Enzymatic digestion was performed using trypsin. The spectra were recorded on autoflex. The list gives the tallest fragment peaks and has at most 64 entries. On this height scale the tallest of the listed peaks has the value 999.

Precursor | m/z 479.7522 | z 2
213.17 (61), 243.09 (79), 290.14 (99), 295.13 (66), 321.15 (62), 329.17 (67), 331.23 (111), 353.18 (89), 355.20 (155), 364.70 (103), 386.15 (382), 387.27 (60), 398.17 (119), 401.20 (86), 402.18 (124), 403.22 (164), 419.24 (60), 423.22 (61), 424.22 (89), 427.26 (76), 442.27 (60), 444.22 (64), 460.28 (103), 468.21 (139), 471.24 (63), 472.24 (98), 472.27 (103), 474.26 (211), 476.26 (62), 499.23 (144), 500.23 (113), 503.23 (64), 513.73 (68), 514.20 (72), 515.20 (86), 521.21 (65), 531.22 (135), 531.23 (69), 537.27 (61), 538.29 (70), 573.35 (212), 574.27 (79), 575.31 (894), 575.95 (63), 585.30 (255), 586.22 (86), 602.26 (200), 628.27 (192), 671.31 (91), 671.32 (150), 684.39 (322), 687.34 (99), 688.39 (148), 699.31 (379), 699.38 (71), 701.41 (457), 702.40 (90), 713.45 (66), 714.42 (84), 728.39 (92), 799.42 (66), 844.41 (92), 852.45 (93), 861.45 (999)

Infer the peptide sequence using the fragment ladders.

The precursor appears at m/z 479.7522 with charge 2+; its neutral mass is 957.490 Da.

Series: y; read from: C-terminus; start: water plus a proton (19.018):
y(n) 331.23: +312.21 = perhaps R + R
y(n) 460.28: +129.05 = E
y(n) 573.35: +113.07 = L/I
y(n) 701.41: +128.06 = Q
y(n) 861.45: +160.04 = C(+57.02)
What is left from the last y ion to MH+: 97.05 = P

Stepping through the b ions from the N-terminus, beginning from a proton (1.007):
b(n) 386.15: +385.14 = a gap of unknown composition
b(n) 499.23: +113.08 = L/I
b(n) 628.27: +129.04 = E
b(n) 699.31: +71.04 = A
How far from the last b ion to MH+ minus water? 241.18 = tentatively K + L/I, order unknown

The steps fix PC(cam)QLEA{241.18}, where a mass stands for residues that they leave open. I and L are not distinguished.

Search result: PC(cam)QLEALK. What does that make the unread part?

Gap 241.18 -> LK (241.179)
Calculated mass 957.495 Da; observed 957.490 Da.

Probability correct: 99%
Marked peaks: 861.45 [y7], 701.41 [y6], 386.15 [b3], 699.31 [b6], 684.39 [y6-NH3], 573.35 [y5], 628.27 [b5], 499.23 [b4], 402.18 [internal C(cam)QL], 331.23 [y3], 460.28 [y4], 844.41 [y7-NH3], 471.24 [p-NH3²⁺], 442.27 [y4-H2O]